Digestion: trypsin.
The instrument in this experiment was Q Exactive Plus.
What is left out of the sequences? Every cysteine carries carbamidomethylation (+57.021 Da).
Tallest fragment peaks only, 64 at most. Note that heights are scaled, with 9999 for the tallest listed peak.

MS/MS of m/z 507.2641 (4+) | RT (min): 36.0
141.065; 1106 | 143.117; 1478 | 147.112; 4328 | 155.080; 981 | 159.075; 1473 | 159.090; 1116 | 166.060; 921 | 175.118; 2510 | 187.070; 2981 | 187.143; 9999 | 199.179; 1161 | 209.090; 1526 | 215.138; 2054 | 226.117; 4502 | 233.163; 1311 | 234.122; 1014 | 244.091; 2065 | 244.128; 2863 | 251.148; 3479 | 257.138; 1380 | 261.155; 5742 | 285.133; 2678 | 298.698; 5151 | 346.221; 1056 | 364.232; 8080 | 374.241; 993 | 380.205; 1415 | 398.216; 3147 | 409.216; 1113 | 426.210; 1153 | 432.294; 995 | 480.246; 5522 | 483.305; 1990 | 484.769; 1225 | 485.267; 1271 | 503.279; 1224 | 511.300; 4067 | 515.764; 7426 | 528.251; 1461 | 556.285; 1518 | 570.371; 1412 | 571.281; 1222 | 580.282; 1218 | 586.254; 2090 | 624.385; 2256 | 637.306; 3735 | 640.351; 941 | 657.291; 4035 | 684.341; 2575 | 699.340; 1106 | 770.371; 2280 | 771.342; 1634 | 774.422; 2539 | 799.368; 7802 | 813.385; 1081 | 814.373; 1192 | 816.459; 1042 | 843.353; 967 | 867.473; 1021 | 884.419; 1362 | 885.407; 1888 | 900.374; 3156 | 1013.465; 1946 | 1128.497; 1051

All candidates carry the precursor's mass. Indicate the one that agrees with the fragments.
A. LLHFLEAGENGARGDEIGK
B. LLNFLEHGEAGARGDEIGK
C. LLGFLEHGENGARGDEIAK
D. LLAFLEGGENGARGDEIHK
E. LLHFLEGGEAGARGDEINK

Answer: E

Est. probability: 98%
Peak identities:
mz,ion
147.112,y1
261.155,y2
374.241,y3
503.279,y4
480.246,y9++
515.764,y10++
580.282,y11++
637.306,y13++
364.232,b3
511.300,b4
624.385,b5
867.473,b8
244.128,y2-NH3
485.267,y4-H2O
571.281,y11-H2O++
346.221,b3-H2O
199.179,a2
483.305,a4
244.091,int EGG
398.216,int LHF